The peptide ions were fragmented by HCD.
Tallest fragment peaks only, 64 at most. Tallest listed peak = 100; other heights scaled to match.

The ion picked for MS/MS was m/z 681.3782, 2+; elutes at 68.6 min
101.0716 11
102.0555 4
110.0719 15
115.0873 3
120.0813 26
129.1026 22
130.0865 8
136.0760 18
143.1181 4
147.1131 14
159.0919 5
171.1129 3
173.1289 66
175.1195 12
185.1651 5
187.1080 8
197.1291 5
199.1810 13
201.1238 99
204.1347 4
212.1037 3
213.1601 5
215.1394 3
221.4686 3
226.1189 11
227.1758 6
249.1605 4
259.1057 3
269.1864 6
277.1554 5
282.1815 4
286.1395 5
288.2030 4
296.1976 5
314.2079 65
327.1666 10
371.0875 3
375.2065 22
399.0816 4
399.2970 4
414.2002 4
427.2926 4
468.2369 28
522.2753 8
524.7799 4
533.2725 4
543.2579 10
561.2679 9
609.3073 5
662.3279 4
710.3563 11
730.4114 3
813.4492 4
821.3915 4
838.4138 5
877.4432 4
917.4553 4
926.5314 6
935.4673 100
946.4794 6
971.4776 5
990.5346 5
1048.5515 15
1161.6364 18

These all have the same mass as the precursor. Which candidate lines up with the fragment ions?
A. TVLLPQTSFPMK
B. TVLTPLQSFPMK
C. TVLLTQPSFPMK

Option A, TVLLPQTSFPMK. Ion types: b and y; matched: 14 for A, 9 for B and 12 for C.

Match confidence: very high, 99%
Fragment annotation: 935.47 is y8, 201.12 is b2, 173.13 is a2, 314.21 is b3, 468.24 is y8++, 120.08 is imm F, 129.10 is y1-H2O, 375.21 is y3, 1161.64 is y10, 1048.55 is y9, 147.11 is y1, 199.18 is int(LL-CO), 710.36 is y6, 226.12 is int(PQ), 101.07 is imm Q, 327.17 is int(PQT), 561.27 is int(PQTSF), 130.09 is y1-NH3, 522.28 is y4, 227.18 is int(LL), 296.20 is b3-H2O, 185.17 is int(VL-CO), 609.31 is y5, 838.41 is y7, 213.16 is int(VL), 917.46 is y8-H2O, 414.20 is int(PQTS), 427.29 is b4, 524.78 is y9++, 399.30 is a4, 821.39 is y7-NH3